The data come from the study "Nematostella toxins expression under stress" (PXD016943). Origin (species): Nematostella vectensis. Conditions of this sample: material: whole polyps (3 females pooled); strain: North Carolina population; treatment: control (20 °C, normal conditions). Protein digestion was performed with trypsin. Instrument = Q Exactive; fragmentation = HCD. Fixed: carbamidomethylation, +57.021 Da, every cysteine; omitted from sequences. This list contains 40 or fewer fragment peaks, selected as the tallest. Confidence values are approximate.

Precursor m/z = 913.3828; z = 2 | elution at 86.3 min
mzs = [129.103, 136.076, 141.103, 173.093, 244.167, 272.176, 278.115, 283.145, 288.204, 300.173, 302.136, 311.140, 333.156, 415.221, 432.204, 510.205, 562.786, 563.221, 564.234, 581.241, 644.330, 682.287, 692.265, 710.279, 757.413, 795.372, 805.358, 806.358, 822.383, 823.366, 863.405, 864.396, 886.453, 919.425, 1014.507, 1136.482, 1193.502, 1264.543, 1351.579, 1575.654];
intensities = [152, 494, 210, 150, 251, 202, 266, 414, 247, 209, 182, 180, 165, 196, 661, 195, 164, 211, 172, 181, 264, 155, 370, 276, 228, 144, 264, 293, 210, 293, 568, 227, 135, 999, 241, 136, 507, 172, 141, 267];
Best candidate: EDETSAGGCPPGFWCR 0.90
Modified residues: only the fixed ones | Molecular formula: C76H108N22O27S2 | Calculated monoisotopic mass: 1824.7196 Da | Error: +17.2 ppm | Precursor neutral mass: 1824.751 Da | Residues whose order the peaks leave open: E1-T4, G8-C9, P11-R16
Ions assigned:
- y6, 822.383
- y7, 919.425
- y9, 1136.482
- y10, 1193.502
- y11, 1264.543
- y12, 1351.579
- y6-NH3, 805.358